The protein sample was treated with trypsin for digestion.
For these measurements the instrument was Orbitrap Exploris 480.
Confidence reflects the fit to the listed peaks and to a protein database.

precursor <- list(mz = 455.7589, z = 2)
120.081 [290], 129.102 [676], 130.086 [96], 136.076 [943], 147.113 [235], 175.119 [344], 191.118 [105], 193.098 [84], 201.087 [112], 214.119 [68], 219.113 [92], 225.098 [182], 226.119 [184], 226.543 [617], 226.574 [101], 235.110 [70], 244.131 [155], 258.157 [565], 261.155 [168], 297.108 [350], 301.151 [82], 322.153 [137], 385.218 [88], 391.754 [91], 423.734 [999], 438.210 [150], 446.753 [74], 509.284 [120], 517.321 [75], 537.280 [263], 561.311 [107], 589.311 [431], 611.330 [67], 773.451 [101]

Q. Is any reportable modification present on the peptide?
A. No modifications to list.

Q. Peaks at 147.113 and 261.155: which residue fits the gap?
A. The gap comes to 114.042. The residue that fits is asparagine (N), residue mass 114.043.

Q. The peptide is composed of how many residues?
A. 8 residues in total.

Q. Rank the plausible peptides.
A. HSVNVLNK, probability 99%

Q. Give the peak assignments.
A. [(147.113, "y(1)"), (261.155, "y(2)"), (773.451, "y(7)"), (225.098, "b(2)"), (438.210, "b(4)"), (537.280, "b(5)"), (129.102, "y(1)-H2O"), (130.086, "y(1)-NH3"), (244.131, "y(2)-NH3"), (509.284, "a(5)"), (446.753, "precursor-H2O²⁺")]

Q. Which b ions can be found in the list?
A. b2, b4 and b5.

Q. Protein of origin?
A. DIS3-like exonuclease 2 (DAEQUDRAFT_660280, A0A165U432, Daedalea quercina), residues 451 to 458 (other genes whose proteins hold it: 1).

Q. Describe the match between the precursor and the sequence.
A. Compared with the calculated m/z (455.7589), the error amounts to 0.0 ppm.